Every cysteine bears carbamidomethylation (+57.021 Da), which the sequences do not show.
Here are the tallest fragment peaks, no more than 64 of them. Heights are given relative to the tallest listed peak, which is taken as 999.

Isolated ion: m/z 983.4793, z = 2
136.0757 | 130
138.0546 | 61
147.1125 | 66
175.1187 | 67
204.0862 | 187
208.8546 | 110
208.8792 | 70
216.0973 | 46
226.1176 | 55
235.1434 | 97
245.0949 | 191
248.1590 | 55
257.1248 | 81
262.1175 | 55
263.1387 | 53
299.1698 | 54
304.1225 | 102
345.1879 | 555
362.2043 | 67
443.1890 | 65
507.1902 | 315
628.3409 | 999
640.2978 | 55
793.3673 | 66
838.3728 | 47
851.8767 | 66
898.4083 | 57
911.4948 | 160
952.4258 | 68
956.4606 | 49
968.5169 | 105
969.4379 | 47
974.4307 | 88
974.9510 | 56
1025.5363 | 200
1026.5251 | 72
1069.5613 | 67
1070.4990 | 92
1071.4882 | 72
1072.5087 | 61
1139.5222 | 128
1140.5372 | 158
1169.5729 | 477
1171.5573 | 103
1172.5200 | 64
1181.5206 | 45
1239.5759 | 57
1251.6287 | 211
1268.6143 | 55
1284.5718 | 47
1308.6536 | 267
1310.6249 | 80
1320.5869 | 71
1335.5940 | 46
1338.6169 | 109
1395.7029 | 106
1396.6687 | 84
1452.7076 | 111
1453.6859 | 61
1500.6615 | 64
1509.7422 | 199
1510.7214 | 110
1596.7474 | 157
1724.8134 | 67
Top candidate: GAIGASGGSGPEGGP(+15.99)GLP(+15.99)GLP(+15.99)GR
Confidence: 0.70
Lower-ranked matches: nothing close
Fragment ions: 175.1187 -> y1 +R, 345.1879 -> y3 +P(+15.99)G, 628.3409 -> y6 +P(+15.99)GL, 911.4948 -> y9 +P(+15.99)GL, 968.5169 -> y10 +G, 1025.5363 -> y11 +G, 1251.6287 -> y13 +PE, 1308.6536 -> y14 +G, 1452.7076 -> y16 +GS, 1509.7422 -> y17 +G, 1596.7474 -> y18 +S, 1724.8134 -> y20 +GA, 299.1698 -> b4, 1338.6169 -> b17, 640.2978 -> b9-H2O, 1310.6249 -> a17, 216.0973 -> int(GAS)

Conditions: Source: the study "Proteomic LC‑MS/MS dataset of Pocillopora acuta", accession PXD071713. The sample comes from Pocillopora acuta. Digestion of the proteins employed trypsin. Fragment spectra were generated by HCD and measured on Q Exactive HF.